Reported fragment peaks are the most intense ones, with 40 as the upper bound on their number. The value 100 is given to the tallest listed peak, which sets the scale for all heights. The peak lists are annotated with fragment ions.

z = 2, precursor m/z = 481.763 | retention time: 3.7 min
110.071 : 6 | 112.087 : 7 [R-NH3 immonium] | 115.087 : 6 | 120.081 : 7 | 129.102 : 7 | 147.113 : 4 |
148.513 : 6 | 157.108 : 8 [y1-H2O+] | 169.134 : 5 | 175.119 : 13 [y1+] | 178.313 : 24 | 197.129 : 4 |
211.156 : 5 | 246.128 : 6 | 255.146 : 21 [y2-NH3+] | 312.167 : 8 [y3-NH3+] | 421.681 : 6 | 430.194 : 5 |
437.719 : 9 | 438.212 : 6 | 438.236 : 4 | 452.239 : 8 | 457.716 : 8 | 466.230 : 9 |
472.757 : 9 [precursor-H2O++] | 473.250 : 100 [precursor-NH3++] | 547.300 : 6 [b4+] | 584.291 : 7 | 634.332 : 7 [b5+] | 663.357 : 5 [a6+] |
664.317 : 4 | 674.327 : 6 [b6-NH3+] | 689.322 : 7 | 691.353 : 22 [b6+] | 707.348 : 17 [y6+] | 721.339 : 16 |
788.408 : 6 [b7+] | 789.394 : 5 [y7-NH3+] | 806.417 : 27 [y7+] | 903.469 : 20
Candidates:
1. RVYQSGPR: 99%
PTMs: none; Formula: C41H67N15O12; Monoisotopic mass: 961.5094 Da; Explained intensity: 59%; Cleavages seen: 6 of 7; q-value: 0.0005; Taxon: Homo sapiens

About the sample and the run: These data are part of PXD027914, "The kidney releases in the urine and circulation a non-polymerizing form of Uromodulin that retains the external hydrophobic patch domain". The sample was taken from Homo sapiens. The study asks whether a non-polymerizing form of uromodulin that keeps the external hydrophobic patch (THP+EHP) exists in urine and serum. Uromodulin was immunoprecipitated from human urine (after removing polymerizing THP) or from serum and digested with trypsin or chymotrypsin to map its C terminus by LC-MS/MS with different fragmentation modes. Sample details: method: Orbitrap Fusion Lumos, trypsin digest, EThcD. Digestion was done with trypsin. Fragmentation type: HCD.